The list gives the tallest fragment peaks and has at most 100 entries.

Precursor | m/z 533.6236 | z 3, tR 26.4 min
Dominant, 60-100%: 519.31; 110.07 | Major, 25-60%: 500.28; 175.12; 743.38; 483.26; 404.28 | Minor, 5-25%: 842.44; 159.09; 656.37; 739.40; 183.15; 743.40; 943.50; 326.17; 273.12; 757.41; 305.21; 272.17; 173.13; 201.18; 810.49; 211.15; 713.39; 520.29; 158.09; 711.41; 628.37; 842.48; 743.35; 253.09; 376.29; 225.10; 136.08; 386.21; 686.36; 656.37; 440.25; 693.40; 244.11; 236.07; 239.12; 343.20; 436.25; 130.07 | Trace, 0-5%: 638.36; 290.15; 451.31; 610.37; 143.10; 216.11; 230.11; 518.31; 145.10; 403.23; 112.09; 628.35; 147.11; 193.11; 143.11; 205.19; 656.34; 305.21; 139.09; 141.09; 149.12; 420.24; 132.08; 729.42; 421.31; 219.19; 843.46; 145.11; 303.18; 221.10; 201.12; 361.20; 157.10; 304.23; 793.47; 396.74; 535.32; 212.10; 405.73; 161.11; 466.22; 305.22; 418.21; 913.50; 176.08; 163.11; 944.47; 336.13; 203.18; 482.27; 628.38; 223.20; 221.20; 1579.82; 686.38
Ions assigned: 110.07 Imm-H; 157.10 VG internal; 158.09 y1-NH3+; 159.09 Imm-W; 173.13 TV-CO internal; 175.12 y1+; 201.12 TV internal; 211.15 PL internal; 225.10 DH-CO internal; 253.09 DH internal; 273.12 y2-NH3+; 290.15 y2+; 305.21 tag ion; 376.29 a1+; 386.21 y3-NH3+; 403.23 y3+; 404.28 b1+; 482.27 y4-H2O+; 483.26 y4-NH3+; 500.28 y4+; 519.31 b2+; 628.37 a3+; 638.36 b3-H2O+; 656.37 b3+; 686.36 y5+; 729.42 a4+; 739.40 b4-H2O+; 743.38 y6+; 757.41 b4+; 842.44 y7+; 913.50 b6+; 943.50 y8+
Possible peptides:
* [iTRAQ8plex]-VDHTVGWPLDR: 99%
Modified residues: an iTRAQ 8-plex tag on the N-terminus
Calculated mass: 1597.8519 Da
Precursor error: -1.9 ppm
Bonds covered: 10 of 10
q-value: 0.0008
Taxon: Felis catus
Precursor neutral mass: 1597.849 Da

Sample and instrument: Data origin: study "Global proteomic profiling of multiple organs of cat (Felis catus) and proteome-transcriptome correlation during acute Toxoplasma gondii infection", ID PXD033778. Sample species: Felis catus. Conditions of this sample: time: 7 days post-infection. Digest: trypsin. MS used: TripleTOF 5600.